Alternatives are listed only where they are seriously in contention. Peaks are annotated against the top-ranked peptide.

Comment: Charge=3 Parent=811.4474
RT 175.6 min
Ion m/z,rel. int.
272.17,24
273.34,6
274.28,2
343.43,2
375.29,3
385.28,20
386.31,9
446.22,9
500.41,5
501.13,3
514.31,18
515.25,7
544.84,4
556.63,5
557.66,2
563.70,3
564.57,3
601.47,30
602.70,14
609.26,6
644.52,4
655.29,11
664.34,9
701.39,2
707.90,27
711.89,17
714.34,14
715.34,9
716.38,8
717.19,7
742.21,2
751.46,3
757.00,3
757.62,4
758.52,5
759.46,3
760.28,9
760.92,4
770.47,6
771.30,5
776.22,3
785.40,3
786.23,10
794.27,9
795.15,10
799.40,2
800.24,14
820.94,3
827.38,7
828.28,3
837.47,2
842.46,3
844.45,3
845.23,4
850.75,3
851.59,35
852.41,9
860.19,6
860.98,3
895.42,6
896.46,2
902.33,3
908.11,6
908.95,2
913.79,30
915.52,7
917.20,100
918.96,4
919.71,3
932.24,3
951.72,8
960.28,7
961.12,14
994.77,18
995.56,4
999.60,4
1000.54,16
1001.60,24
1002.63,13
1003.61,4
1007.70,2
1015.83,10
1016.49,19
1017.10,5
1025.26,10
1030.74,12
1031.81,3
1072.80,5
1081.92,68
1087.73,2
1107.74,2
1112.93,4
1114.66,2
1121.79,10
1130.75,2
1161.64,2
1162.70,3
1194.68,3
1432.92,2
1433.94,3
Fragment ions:
m/z 272.17: y2
m/z 385.28: y3
m/z 514.31: y4
m/z 515.25: y4 13C
m/z 601.47: y11++ or y5
m/z 664.34: y13-H2O++
m/z 714.34: y6
m/z 760.28: b13++
m/z 795.15: y16++
m/z 844.45: b5
m/z 1000.54: b7
m/z 1001.60: y9
m/z 1002.63: y9 13C
m/z 1015.83: b18-H2O++
m/z 1087.73: b8
m/z 1114.66: y10
Match: [TMT6plex]-IWDISGVSGSSLSSLISELPR
Estimated confidence: 99%
Elemental formula: C105[13C]4H179N26[15N]O35 | Error: +1.7 ppm | Bond coverage: 10 of 20

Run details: In terms of species, the sample is from Paratrimastix pyriformis. Experimental condition: material: cells; tmt channels: differential centrifugation subcellular fractions (LOPIT). Cleaved with trypsin. Measured on Orbitrap Fusion (CID). Fragment tolerance: 0.5 m/z.